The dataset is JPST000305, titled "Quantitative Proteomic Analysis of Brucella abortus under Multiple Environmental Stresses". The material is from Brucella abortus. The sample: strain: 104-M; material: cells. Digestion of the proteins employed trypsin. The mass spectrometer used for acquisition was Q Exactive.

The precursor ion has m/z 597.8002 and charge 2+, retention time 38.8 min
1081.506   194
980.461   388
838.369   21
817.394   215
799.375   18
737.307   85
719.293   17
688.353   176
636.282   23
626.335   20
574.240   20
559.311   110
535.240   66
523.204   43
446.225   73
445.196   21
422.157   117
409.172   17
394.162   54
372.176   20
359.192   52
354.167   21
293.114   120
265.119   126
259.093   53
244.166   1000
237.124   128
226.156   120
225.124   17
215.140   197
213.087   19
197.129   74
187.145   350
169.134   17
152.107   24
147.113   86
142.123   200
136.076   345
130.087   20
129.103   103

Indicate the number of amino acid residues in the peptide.
10 residues in total.

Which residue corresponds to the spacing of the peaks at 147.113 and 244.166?
A residue mass of 97.053, that of proline (P), matches the observed gap of 97.053.

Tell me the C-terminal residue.
Lysine, written K.

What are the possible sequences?
ITYEELSDPK (0.99)

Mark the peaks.
244.166 [y2+], 980.461 [y8+], 187.145 [a2+], 136.076 [Y immonium], 817.394 [y7+], 215.140 [b2+], 1081.506 [y9+], 688.353 [y6+], 237.124 [int(TY-CO)], 265.119 [int(TY)], 293.114 [int(YE)], 226.156 [y2-H2O+], 422.157 [int(YEE)], 559.311 [y5+], 129.103 [y1-H2O+], 147.113 [y1+], 197.129 [b2-H2O+], 446.225 [y4+], 535.240 [int(YEEL)], 394.162 [int(TYE)], 259.093 [int(EE)], 359.192 [y3+], 523.204 [int(TYEE)], 636.282 [b5+], 445.196 [int(ELSD)], 354.167 [int(EEL-H2O)], 130.087 [y1-NH3+], 372.176 [int(EEL)], 213.087 [int(DP)], 799.375 [y7-H2O+]